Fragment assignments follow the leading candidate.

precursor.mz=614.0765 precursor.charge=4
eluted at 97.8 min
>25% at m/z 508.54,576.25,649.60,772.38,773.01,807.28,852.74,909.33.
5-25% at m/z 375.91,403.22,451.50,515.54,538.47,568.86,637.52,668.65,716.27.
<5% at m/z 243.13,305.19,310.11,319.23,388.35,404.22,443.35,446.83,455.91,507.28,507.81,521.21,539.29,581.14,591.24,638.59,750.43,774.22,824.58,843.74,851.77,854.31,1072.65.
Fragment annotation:
ion	m/z
y1	451.50
y2	508.54
y3	637.52
y3 2+	319.23
y4	750.43
y4 2+	375.91
y5 2+	455.91
b10 2+	716.27
b11 2+	772.38
b12 2+	852.74
b13 2+	909.33
b8-H2O 2+	576.25
y3 isotope	638.59
Interpretation: (+304.21)-C(+57.02)GIIHPGEDFLC(+57.02)LEGK(+304.21) (confidence 50%); or (+304.21)-C(+57.02)GILHPGEDFLC(+57.02)LEGK(+304.21) (confidence 50%)
Precursor neutral mass: 2452.277 Da

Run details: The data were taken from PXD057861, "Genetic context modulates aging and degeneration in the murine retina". The biological material was derived from Mus musculus. Proteins were proteolysed with trypsin. Acquisition details: instrument Orbitrap Eclipse, fragmentation CID. The fragment scans are low resolution (about ±0.5 m/z).